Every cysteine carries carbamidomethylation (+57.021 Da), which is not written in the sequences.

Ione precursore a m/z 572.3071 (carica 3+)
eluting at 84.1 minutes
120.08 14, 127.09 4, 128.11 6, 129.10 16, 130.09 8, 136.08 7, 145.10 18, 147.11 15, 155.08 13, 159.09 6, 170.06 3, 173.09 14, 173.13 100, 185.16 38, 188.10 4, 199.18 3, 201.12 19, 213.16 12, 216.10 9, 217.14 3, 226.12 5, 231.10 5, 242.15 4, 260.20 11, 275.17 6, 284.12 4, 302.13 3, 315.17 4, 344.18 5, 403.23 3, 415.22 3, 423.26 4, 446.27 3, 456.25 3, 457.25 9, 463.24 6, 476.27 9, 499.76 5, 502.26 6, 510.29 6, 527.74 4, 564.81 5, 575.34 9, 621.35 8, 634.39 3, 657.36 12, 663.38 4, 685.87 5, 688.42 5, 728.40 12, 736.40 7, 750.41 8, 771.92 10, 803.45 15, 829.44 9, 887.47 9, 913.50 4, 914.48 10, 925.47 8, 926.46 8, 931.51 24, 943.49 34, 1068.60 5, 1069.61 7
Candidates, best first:
  ATATELLQHSFIQGAK [firm, 99%]
PTMs: none | Elemental formula: C76H123N21O24 | Monoisotopic mass: 1713.9050 Da | Matched intensity: 32% | Bonds covered: 11 of 15 | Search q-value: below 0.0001 | Organism: Nematostella vectensis | Measured neutral mass: 1713.899 Da
Peaks accounted for: immonium F 120.08, y1-18 129.10, y1-17 130.09, a2 145.10, y1 147.11, b2-18 155.08, b2 173.09, y2-17 201.12, b3-18 226.12, y3 275.17, ATE-18 internal 284.12, ATE internal 302.13, TEL internal 344.18, y4 403.23, ATEL internal 415.22, y9-17^2 499.76, y10^2 564.81, y11^2 621.35, y6 663.38, y12^2 685.87, y13^2 736.40, y7 750.41, y14^2 771.92, y8 887.47

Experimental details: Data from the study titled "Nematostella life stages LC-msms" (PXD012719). Organism of origin: Nematostella vectensis. Proteins were cut into peptides with trypsin. Instrument: Q Exactive (fragmentation by HCD).